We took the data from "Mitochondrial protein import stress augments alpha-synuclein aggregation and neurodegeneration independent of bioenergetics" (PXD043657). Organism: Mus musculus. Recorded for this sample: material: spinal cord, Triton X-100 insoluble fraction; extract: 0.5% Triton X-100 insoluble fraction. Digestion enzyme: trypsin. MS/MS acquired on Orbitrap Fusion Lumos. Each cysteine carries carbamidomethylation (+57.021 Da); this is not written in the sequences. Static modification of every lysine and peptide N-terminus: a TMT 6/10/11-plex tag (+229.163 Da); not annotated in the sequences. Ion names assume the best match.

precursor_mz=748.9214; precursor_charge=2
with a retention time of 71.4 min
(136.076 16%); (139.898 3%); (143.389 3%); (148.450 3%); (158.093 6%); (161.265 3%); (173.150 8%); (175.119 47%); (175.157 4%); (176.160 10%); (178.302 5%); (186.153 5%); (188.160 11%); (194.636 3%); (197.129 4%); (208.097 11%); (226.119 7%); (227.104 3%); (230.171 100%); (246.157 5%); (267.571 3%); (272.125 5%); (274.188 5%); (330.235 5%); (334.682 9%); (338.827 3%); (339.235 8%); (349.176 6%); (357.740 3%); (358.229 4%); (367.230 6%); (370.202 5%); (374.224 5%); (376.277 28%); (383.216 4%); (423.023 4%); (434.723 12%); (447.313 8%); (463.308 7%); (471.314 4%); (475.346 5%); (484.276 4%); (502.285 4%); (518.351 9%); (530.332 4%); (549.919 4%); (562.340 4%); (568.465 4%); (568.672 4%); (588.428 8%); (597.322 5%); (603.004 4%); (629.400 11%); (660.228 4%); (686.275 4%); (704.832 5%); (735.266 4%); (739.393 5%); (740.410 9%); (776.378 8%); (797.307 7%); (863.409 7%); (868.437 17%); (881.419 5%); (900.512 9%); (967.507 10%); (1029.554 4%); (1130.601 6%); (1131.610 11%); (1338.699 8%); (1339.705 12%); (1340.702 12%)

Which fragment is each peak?
175.119 [y1], 530.332 [y4], 629.400 [y5], 900.512 [y8], 1029.554 [y9], 1130.601 [y10], 367.230 [b1], 597.322 [b3], 739.393 [b5], 370.202 [b5(2+)], 868.437 [b6], 434.723 [b6(2+)], 967.507 [b7], 158.093 [y1-NH3], 339.235 [a1], 740.410 [precursor-NH3(2+)], 272.125 [int EAA], 230.171 [intact tag]

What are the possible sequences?
#1 HTEAAEVLLER (99%)

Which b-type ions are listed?
b1, b3, b5, b6 and b7.

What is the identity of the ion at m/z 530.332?
The annotation at m/z 530.332 is y4, which stands for the last 4 residues (LLER), charge 1+.

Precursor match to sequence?
The calculated value is m/z 748.9171, and the resulting error is +5.7 ppm.

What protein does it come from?
3-hydroxyisobutyryl-CoA hydrolase, mitochondrial (Hibch, Q8QZS1), residues 31 to 41.